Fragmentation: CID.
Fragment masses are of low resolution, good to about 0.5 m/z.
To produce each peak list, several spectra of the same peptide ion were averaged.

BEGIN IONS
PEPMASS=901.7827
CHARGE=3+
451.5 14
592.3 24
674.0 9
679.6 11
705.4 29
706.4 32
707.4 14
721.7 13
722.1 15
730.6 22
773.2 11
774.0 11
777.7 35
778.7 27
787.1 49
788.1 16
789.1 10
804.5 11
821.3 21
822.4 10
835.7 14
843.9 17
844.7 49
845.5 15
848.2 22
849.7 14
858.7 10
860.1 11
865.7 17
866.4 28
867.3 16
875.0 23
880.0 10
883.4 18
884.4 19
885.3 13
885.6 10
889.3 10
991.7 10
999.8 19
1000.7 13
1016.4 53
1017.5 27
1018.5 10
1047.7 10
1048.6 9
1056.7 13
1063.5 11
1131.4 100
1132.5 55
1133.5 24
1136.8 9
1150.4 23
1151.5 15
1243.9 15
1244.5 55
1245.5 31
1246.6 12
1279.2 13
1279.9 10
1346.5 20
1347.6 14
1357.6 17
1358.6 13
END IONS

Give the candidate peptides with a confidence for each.
YKEWVDQNSPVLLDDPVLC[+57.0215]DVAK (prob. 0.99)

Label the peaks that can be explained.
592.3 y5, 674.0 b11^2+, 679.6 y12^2+, 705.4 y6, 706.4 b5, 707.4 b5 13C, 730.6 b12^2+, 777.7 y14^2+, 787.1 b13^2+, 821.3 b6, 822.4 b6 13C, 844.7 b14^2+, 883.4 y8-18, 884.4 y8-17, 885.3 y8-17 13C, 999.8 b17^2+ or y18^2+, 1016.4 y9, 1017.5 y9 13C, 1056.7 b18^2+, 1063.5 b8, 1131.4 y10, 1132.5 y10 13C, 1136.8 b19^2+, 1150.4 b9, 1151.5 b9 13C, 1244.5 y11, 1245.5 y11 13C, 1279.2 b22^2+, 1346.5 b11, 1347.6 b11 13C, 1357.6 y12, 1358.6 y12 13C

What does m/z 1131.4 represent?
The peak at m/z 1131.4 comes from y10, that is, the last 10 residues (DDPVLCDVAK), charge 1+.